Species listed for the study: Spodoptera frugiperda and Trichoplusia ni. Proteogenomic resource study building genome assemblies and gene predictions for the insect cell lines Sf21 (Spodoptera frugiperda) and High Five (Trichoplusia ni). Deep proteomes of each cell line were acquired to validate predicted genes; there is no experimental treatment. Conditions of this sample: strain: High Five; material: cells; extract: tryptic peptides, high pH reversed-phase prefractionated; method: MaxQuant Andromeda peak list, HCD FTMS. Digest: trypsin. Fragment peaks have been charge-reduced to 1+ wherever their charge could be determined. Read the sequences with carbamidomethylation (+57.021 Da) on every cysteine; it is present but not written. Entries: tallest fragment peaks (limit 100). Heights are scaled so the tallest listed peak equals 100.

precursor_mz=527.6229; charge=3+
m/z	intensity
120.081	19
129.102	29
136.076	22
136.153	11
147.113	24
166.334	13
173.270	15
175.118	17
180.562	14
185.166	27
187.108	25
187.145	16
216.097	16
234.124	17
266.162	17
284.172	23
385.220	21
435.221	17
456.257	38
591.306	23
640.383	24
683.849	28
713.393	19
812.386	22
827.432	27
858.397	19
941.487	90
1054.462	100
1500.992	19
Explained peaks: y1 = 147.113, y2 = 284.172, y3 = 385.220, y4 = 456.257, y6 = 640.383, b6 = 713.393, b8 = 941.487, y1-H2O = 129.102, y2-H2O = 266.162, a2 = 185.166, imm(Y) = 136.076
Peptide: VLHSYLNNLAATHK (99%)
Modifications: none
Theoretical neutral mass: 1579.8471 Da
Precursor error: -0.1 ppm
Intensity explained: 44%
Backbone bonds with an ion: 6 of 13
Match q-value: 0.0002
Protein: Uncharacterized protein LOC113492256 (LOC113492256, A0A7E5VB19)
Location: 45-58
Taxon: Trichoplusia ni
Observed mass: 1579.847 Da